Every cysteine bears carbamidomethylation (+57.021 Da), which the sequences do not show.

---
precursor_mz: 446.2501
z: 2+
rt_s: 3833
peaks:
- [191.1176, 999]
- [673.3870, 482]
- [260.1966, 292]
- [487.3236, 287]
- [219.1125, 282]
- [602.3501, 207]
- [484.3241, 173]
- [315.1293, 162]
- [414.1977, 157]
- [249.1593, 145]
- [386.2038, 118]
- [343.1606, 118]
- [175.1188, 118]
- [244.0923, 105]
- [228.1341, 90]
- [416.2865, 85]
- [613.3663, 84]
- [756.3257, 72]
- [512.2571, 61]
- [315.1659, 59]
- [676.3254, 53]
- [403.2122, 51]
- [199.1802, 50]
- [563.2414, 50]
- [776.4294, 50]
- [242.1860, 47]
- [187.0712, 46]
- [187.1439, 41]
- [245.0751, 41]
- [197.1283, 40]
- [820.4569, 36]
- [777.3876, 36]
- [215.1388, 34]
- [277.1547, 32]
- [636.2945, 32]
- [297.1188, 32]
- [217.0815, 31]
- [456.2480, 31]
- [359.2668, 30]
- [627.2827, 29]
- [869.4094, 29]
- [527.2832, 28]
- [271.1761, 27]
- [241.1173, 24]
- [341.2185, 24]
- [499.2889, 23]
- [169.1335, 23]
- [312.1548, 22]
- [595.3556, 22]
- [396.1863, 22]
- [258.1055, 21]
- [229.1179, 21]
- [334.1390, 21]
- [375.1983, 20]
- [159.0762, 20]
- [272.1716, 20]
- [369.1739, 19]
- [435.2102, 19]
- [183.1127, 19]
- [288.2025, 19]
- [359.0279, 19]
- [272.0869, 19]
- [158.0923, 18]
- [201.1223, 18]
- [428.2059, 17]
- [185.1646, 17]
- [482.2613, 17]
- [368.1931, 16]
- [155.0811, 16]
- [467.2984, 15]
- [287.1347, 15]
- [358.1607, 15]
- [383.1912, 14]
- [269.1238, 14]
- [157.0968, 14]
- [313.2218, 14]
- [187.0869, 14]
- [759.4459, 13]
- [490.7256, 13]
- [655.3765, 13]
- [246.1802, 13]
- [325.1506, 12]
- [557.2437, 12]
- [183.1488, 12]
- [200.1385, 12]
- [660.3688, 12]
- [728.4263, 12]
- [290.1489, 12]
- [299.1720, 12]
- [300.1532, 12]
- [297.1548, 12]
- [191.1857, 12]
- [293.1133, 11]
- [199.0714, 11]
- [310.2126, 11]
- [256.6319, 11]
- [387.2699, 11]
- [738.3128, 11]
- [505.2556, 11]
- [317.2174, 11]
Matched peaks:
  157.0968 internal GV
  159.0762 internal AD-28
  187.0712 internal AD
  191.1176 a2
  219.1125 b2
  228.1341 internal AGV
  242.1860 y2-18
  244.0923 internal DAG
  260.1966 y2
  290.1489 b3
  315.1293 internal ADAG
  334.1390 internal FAD
  341.2185 internal AGVL
  343.1606 internal DAGV
  359.2668 y3
  416.2865 y4
  487.3236 y5
  602.3501 y6
  655.3765 y7-18
  673.3870 y7
  820.4569 y8
Interpretation: AFADAGVLK, almost certain
Calculated mass: 890.4862 Da
Mass error: -0.6 ppm
Share of listed intensity explained: 57%
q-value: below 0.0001
Observed mass: 890.486 Da
Order not shown by the fragments: L8-K9

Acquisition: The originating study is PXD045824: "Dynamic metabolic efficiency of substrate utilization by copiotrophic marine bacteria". The study's record names Alteromonas macleodii and Ruegeria pomeroyi DSS-3. Recorded for this sample: strain: DSS-3; material: cells; medium: glucose + acetate. Enzyme used for proteolysis: trypsin. The peptides were measured on Orbitrap Fusion.